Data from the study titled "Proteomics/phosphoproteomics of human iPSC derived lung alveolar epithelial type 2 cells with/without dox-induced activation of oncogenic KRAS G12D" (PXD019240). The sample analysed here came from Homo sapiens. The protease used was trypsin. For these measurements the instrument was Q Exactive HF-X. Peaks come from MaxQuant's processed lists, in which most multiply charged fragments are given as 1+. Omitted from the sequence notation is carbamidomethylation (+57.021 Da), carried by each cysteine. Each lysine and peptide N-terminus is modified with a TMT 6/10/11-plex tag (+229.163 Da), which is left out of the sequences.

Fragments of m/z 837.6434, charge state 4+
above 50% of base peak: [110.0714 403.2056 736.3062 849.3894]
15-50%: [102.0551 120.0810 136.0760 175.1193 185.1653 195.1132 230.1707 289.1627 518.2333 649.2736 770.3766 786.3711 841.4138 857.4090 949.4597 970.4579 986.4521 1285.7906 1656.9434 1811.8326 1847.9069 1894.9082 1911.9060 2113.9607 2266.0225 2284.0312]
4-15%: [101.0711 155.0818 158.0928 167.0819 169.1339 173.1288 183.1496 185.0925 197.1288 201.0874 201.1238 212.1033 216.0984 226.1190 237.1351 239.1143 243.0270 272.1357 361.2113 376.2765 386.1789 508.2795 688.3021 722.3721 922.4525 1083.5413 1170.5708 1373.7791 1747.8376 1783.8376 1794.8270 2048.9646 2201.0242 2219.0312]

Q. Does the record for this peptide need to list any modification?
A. Yes, this peptide has oxidation on M10.

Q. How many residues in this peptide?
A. Length: 27 residues.

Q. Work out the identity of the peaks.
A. y1 +R = 175.12 | y2 +N = 289.16 | y3 +N = 403.21 | y4 +D = 518.23 | y5 +M = 649.27 | y6 +S = 736.31 | y7 +L = 849.39 | b1 +M = 361.21 | b2 +F = 508.28 | b4 +FD = 770.38 | b5 +A = 841.41 | b6 +E = 970.46 | b7 +L = 1083.54 | b8 +S = 1170.57 | b13 = 1811.83 | y1-NH3 = 158.09 | y2-NH3 = 272.14 | y3-NH3 = 386.18 | y20-CH4SO = 2201.02 | b13-CH4SO = 1747.84 | b16-CH4SO = 2048.96 | b18-NH3 = 2284.03 | a13 = 1783.84 | internal LS-CO = 173.13 | internal AE = 201.09 | internal LS = 201.12 | internal SQ = 216.10 | internal HV = 237.14 | internal TH = 239.11 | Q immonium = 101.07 | E immonium = 102.06 | H immonium = 110.07 | F immonium = 120.08 | whole tag = 230.17

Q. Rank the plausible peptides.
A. MFFDAELSQM[Oxidation]QTHVSDTSVVLSMDNNR
Estimated probability: 98%

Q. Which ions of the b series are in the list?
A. b1, b2, b4, b5, b6, b7, b8 and b13.

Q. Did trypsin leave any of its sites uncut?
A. Missed cleavages: none.

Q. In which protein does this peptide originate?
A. Keratin, type II cytoskeletal 5 (KRT5, P13647), residues 305 to 331.

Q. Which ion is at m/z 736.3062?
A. The peak at m/z 736.3062 belongs to y6, i.e. the last 6 residues (SMDNNR), charge 1+.